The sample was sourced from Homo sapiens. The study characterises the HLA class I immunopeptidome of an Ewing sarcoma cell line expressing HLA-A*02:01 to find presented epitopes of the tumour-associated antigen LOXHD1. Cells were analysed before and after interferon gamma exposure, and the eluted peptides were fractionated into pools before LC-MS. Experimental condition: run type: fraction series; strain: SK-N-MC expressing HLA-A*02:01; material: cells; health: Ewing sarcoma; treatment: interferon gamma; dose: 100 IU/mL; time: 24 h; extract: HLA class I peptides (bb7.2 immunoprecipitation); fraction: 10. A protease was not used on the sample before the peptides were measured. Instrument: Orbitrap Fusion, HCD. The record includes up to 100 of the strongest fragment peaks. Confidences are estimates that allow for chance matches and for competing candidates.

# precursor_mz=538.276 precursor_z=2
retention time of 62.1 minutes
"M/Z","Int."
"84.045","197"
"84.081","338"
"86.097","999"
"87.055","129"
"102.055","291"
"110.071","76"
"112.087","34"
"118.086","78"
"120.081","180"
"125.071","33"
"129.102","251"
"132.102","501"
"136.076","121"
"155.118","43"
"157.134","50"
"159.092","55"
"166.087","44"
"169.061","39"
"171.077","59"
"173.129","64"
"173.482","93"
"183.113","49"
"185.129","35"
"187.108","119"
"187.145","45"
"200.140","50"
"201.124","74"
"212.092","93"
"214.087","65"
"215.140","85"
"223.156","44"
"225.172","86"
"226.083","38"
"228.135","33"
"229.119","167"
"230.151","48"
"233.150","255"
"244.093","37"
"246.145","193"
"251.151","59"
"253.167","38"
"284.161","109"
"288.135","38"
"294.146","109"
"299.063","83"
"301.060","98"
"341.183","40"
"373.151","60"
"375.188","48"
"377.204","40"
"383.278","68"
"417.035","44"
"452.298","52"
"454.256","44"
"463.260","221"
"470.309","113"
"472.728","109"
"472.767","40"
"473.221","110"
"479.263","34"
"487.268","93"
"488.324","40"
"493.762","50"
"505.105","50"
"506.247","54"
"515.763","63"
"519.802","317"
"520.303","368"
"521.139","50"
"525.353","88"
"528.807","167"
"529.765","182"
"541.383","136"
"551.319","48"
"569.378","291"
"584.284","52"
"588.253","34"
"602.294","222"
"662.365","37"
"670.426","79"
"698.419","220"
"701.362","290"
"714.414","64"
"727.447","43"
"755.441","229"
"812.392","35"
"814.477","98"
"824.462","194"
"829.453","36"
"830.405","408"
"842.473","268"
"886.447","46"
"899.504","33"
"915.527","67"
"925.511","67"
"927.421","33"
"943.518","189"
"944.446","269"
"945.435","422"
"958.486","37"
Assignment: KTWADVENL
Probability: 0.99
Runners-up: none found
Mods: none | Intensity explained: 39% | Bonds covered: 6 of 8 | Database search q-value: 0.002 | Organism: Homo sapiens | Stretches of unproven order: K1-T2, W3-A4
Peak labels: Imm-E-18 = 84.05; Imm-K-17 = 84.08; Imm-L/I = 86.10; Imm-N = 87.06; Imm-E = 102.06; y1 = 132.10; Imm-W = 159.09; y2-18 = 228.14; y2-17 = 229.12; b2 = 230.15; y2 = 246.15; int WAD = 373.15; y3 = 375.19; b8^2 = 472.73; b4 = 487.27; parent-17^2 = 529.77; b5-18 = 584.28; b5 = 602.29; b6 = 701.36; b7-18 = 812.39; b7 = 830.41; b8-17 = 927.42; b8 = 944.45
Apparently also in the isolation window: RLLSVEGSTL [z=2] - y2 = 233.15; y4 = 377.20; b3 = 383.28; b4 = 470.31; y5 = 506.25; b5 = 569.38; b6 = 698.42; b7 = 755.44; b8 = 842.47; b9 = 943.52